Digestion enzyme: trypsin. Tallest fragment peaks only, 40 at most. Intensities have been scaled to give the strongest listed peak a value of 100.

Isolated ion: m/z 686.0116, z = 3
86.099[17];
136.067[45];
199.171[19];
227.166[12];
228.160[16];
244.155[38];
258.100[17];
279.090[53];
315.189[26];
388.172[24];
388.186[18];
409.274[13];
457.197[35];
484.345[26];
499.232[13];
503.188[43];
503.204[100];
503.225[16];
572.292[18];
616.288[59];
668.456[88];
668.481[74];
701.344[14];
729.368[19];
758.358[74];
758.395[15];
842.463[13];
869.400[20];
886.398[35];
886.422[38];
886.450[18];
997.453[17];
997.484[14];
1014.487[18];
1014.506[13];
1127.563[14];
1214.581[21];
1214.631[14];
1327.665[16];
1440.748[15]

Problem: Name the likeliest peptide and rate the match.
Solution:
1. (-17.03)-QLYDLLLSIQQGEQEAPK, probability 0.99

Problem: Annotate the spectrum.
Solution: b4 503.204 | y7 758.358 | b5 616.288 | y8 886.422 | y11 1214.581 | y8-NH3 869.400 | b6 729.368 | b3 388.186 | y9 1014.487 | y5 572.292 | y9-NH3 997.453 | y12 1327.665 | y13 1440.748 | y6 701.344 | y10 1127.563 | b7 842.463 | y9-NH3^2 499.232

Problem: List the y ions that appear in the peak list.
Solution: y5, y6, y7, y8, y9, y10, y11, y12 and y13.

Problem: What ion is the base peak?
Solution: Peak m/z 503.204 -> b4: the first 4 residues (QLYD), charge 1+.

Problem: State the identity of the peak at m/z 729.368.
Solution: The ion b6 gives the peak at m/z 729.368; it corresponds to the first 6 residues (QLYDLL), charge 1+.

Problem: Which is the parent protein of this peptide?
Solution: Branched-chain-amino-acid aminotransferase (ilvE, Q9ZJF1, Helicobacter pylori), residues 316 to 333.